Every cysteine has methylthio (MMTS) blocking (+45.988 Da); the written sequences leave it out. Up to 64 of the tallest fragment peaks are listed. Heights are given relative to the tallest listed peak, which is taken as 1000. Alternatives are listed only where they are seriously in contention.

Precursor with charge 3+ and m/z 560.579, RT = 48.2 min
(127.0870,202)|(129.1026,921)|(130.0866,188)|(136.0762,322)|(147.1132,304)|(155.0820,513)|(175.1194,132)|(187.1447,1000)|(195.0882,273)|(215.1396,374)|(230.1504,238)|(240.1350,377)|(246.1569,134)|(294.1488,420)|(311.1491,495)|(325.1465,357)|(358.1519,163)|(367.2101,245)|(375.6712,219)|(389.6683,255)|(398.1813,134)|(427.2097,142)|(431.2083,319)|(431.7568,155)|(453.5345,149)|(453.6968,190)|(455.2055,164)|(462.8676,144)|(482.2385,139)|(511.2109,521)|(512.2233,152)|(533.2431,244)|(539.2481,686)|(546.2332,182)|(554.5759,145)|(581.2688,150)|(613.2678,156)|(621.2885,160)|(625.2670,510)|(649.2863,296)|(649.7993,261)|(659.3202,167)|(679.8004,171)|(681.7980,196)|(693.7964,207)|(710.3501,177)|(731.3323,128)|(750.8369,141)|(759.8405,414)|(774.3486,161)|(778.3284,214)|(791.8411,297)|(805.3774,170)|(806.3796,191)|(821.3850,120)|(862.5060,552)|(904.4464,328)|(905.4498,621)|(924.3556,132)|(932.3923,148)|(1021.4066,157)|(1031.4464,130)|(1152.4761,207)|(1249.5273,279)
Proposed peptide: PGYHGHEQDIDHM[Oxidation]K (99%)
Modified residues: oxidation on M13
Calculated mass: 1678.7158 Da
Share of listed intensity explained: 63%
Bond coverage: 13 of 13
Precursor neutral mass: 1678.715 Da
Peptide ends: one end was not made by the enzyme
Order not fixed by the main ion series: none
Assignments:
127.09  a2
129.10  y1-H2O
130.09  y1-NH3
136.08  Y immonium
147.11  y1
155.08  b2
195.09  internal-HG
230.15  y2-CH4SO
294.15  y2
325.15  b6++
358.15  internal-GYH
367.21  y3-CH4SO
389.67  b7++
427.21  a4
431.21  y3
453.70  b8++
455.21  b4
482.24  y4-CH4SO
511.21  b9++
512.22  b5
539.25  parent-CH4SO+++
546.23  y4
554.58  parent-H2O+++
581.27  y10-CH4SO++
613.27  y10++
621.29  a6
625.27  b11++
649.29  b6
649.80  y11-CH4SO++
659.32  y5
681.80  y11++
693.80  b12++
710.35  y6-CH4SO
759.84  y13-CH4SO++
774.35  y6
778.33  b7
791.84  y13++
1021.41  b9
1031.45  y8
1249.53  b11

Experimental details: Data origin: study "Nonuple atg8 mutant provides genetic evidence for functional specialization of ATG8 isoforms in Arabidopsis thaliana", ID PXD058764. The sample derives from Arabidopsis thaliana. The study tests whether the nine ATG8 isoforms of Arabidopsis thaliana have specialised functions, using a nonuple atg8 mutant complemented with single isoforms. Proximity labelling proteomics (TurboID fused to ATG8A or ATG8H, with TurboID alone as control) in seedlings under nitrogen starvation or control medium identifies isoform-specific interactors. Conditions of this sample: strain: Col-0; material: seedlings, 7-day-old; extract: streptavidin pull-down of biotinylated proteins, on-bead trypsin digest. For digestion, trypsin was used. Note that the data were acquired on Orbitrap Exploris 480 with HCD fragmentation.